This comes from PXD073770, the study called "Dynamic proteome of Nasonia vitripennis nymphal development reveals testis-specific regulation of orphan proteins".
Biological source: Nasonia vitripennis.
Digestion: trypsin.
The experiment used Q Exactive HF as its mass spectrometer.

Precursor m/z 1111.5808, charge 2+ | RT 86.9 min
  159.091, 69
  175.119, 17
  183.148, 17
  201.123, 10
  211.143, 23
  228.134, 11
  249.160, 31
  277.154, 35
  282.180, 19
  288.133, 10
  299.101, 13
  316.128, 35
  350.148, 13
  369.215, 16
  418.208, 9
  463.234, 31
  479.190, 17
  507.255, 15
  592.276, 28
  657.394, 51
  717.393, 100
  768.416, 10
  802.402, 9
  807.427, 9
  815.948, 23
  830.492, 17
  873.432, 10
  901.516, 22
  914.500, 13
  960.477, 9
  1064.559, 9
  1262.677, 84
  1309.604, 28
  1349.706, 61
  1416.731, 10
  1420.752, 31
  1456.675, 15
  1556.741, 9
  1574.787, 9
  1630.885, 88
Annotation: immonium W (159.091) | int. PL-CO (183.148) | int. IS (201.123) | int. PL (211.143) | a2 (249.160) | b2 (277.154) | int. PLA (282.180) | int. WE-CO (288.133) | int. WE (316.128) | int. YW (350.148) | int. PLAS (369.215) | b3 (463.234) | int. YWE (479.190) | y4 (507.255) | b4 (592.276) | y6 (717.393) | b6 (802.402) | y15-NH3++ (807.427) | y15++ (815.948) | y8 (901.516) | b8 (960.477) | y11 (1262.677) | y12 (1349.706) | y13 (1420.752) | y15 (1630.885)
Possible identities:
* IYWEPLASPTYALPISSWK - 99%
PTMs: none
Elemental formula: C109H156N22O28
Calculated monoisotopic mass: 2221.1459 Da
Precursor mass error: +0.5 ppm
Cleavages seen: 9 of 18
Protein: Translation initiation factor eIF2B subunit epsilon (100124261, A0A7M7GI76)
Taxon: Nasonia vitripennis
Residues the ladder does not order: I1-Y2, P5-L6, P9-Y11, A12-L13, P14-I15, S16-K19